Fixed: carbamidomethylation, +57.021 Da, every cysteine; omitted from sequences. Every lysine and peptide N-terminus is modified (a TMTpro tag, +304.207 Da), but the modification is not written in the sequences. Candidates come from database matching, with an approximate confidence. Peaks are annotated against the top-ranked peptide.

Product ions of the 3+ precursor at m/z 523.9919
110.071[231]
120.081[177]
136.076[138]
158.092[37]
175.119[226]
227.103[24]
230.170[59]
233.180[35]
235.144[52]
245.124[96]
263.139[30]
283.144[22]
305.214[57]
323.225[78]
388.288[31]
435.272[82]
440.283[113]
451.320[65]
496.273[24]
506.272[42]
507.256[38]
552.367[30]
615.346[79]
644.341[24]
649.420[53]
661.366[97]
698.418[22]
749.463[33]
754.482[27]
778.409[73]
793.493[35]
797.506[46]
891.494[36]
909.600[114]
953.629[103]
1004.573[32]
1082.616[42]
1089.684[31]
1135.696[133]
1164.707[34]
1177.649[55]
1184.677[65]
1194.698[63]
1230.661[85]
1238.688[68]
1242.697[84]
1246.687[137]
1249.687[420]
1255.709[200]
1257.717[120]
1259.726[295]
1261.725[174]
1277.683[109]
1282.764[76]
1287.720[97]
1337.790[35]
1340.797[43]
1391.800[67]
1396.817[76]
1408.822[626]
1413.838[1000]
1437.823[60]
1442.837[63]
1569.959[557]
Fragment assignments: y1 +R at 175.119, y3 +FL at 435.272, y5 +PE at 661.366, y7 +AK at 1164.707, b3 +TAK at 909.600, b5 +PE at 1135.696, b6 +F at 1282.764, y1-NH3 at 158.092, y5-NH3 at 644.341, precursor at 1569.959, imm F at 120.081, tag ion at 305.214
Candidates:
1. TAKPEFLR (prob. 0.90)
Chemical formula: C60[13C]14H122N14[15N]4O18; Calculated mass: 1568.9536 Da; Precursor mass error: +0.2 ppm; Protein: Coiled coil domain containing 88A (Ccdc88a, A0ABK0LW68); Position in protein: 1750-1757; Organism: Rattus norvegicus; Measured neutral mass: 1568.954 Da; Order not fixed by the main ion series: A2-K3, P4-E5

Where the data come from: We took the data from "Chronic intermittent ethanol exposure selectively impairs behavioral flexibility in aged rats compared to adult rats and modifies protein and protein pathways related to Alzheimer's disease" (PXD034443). The biological material was derived from Rattus norvegicus. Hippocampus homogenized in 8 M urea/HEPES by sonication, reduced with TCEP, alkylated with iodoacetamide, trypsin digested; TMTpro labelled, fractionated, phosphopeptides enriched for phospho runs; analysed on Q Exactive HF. Sample details: material: hippocampus; time: young adult (8 weeks old at start); tmt mix: ethanol gavage and water gavage rats; fraction: 13. Enzymatic digestion was performed using trypsin. Instrument: Q Exactive HF.